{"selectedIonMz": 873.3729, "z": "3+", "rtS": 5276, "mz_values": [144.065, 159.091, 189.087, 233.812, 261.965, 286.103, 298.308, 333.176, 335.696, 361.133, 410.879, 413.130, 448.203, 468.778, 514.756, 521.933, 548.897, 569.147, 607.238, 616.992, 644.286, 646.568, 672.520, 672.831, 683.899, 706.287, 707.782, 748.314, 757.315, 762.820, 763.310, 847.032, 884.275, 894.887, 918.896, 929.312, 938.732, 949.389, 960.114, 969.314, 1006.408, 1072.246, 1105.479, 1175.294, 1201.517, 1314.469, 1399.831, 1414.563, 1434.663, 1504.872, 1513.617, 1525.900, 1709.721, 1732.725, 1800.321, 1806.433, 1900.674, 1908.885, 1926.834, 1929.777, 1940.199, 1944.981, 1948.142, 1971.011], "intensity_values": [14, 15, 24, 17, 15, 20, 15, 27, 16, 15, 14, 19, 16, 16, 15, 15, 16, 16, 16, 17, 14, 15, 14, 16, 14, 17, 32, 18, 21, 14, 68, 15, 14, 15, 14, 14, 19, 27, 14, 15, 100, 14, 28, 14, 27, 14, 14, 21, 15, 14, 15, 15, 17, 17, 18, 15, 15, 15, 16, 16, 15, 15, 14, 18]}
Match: DTSGDTELDHDVEVVGWGEEDGEK (90%)
PTMs: none
Formula: C108H160N28O48
Bonds covered: 10 of 23
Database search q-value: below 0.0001
Observed mass: 2617.097 Da
Ion assignments:
- 159.09: W immonium
- 189.09: a2
- 286.10: b3-H2O
- 333.18: y3
- 361.13: b4
- 448.20: y4
- 706.29: y6
- 707.78: b13^2
- 748.31: b14-H2O^2
- 757.32: b14^2
- 763.31: y7
- 949.39: y8
- 1006.41: y9
- 1105.48: y10
- 1201.52: y22^2
- 1414.56: b13
- 1513.62: b14

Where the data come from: Sample origin: Chlamydomonas reinhardtii. Experimental condition: material: soluble secretome of mating gametes; extract: SDS-PAGE gel slice, tryptic digest. Proteolytic enzyme: trypsin. The mass spectrometer used for acquisition was Orbitrap Fusion.